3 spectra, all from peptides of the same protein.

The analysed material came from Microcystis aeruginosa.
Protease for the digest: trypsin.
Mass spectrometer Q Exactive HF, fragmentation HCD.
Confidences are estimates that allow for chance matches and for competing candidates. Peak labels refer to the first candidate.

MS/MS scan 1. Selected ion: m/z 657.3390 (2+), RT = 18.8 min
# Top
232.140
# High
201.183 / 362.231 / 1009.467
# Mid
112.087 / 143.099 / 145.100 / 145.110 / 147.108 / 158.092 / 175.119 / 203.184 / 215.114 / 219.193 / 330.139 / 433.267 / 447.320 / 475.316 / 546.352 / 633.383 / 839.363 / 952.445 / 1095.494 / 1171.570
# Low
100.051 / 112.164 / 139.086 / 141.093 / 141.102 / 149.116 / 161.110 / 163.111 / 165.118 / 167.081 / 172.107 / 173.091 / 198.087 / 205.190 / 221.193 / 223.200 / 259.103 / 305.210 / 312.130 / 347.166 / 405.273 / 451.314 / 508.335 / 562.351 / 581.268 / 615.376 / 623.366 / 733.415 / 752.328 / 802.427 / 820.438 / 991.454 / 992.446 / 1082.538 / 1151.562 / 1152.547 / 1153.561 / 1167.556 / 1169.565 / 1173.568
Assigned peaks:
* 175.119 = y1 +R
* 232.140 = y2 +G
* 347.166 = y3 +D
* 581.268 = y5 +SF
* 752.328 = y7 +GN
* 839.363 = y8 +S
* 952.445 = y9 +I
* 362.231 = b1 +(+304.21)-G
* 475.316 = b2 +I
* 562.351 = b3 +S
* 733.415 = b5 +GN
* 820.438 = b6 +S
* 1082.538 = b8 +FD
* 158.092 = y1-NH3
* 215.114 = y2-NH3
* 330.139 = y3-NH3
* 802.427 = b6-H2O
* 447.320 = a2
* 259.103 = internal-SGN
* 112.087 = immonium R-NH3
* 305.210 = intact tag
Proposed peptides:
- (+304.21)-GISGNSFDGR 99%

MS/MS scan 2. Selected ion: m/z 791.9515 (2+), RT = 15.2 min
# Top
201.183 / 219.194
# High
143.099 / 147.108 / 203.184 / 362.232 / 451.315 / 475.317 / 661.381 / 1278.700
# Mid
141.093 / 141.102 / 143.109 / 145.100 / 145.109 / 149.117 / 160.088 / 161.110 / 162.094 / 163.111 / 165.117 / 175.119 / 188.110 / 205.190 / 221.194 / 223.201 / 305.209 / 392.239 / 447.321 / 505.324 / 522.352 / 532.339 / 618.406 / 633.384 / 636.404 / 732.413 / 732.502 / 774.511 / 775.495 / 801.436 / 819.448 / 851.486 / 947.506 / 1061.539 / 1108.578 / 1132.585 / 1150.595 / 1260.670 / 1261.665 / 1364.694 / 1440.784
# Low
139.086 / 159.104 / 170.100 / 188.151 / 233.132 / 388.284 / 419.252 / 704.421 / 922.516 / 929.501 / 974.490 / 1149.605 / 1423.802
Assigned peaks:
* 451.315 = y1 +K(+304.21)
* 522.352 = y2 +A
* 636.404 = y3 +N
* 851.486 = y5 +SQ
* 922.516 = y6 +A
* 1108.578 = y8 +GE
* 362.232 = b1 +(+304.21)-G
* 475.317 = b2 +L
* 532.339 = b3 +G
* 661.381 = b4 +E
* 732.413 = b5 +A
* 819.448 = b6 +S
* 947.506 = b7 +Q
* 1061.539 = b8 +N
* 1132.585 = b9 +A
* 505.324 = y2-NH3
* 801.436 = b6-H2O
* 929.501 = b7-H2O
* 447.321 = a2
* 633.384 = a4
* 704.421 = a5
* 305.209 = intact tag
Proposed peptides:
- (+304.21)-GLGEASQNAK(+304.21) 99%

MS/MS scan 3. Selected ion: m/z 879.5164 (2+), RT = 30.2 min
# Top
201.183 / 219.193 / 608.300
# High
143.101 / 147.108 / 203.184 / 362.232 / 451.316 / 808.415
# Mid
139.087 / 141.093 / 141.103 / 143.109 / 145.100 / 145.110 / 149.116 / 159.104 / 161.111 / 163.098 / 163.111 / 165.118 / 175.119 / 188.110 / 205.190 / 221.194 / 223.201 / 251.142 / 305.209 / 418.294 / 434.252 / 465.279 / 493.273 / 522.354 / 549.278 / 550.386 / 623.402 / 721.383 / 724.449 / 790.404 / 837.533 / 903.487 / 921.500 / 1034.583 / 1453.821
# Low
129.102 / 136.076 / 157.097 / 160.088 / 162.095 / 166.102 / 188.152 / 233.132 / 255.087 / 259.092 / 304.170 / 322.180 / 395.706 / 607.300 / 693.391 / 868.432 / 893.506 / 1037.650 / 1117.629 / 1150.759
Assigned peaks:
* 451.316 = y1 +K(+304.21)
* 522.354 = y2 +A
* 623.402 = y3 +T
* 724.449 = y4 +T
* 837.533 = y5 +I
* 1037.650 = y7 +SI
* 362.232 = b1 +(+304.21)-G
* 493.273 = b2 +M
* 608.300 = b3 +D
* 721.383 = b4 +I
* 808.415 = b5 +S
* 921.500 = b6 +I
* 1034.583 = b7 +I
* 790.404 = b5-H2O
* 903.487 = b6-H2O
* 1117.629 = b8-H2O
* 465.279 = a2
* 693.391 = a4
* 893.506 = a6
* 305.209 = intact tag
Proposed peptides:
- (+304.21)-GMDISIITTAK(+304.21) 99%

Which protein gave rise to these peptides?
Large ribosomal subunit protein uL5 (rplE, B0JHZ1).

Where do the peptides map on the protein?
GLGEASQNAK (40-49), GISGNSFDGR (117-126), GMDISIITTAK (152-162).

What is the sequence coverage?
The protein has 179 residues and they cover 31 of them (17%).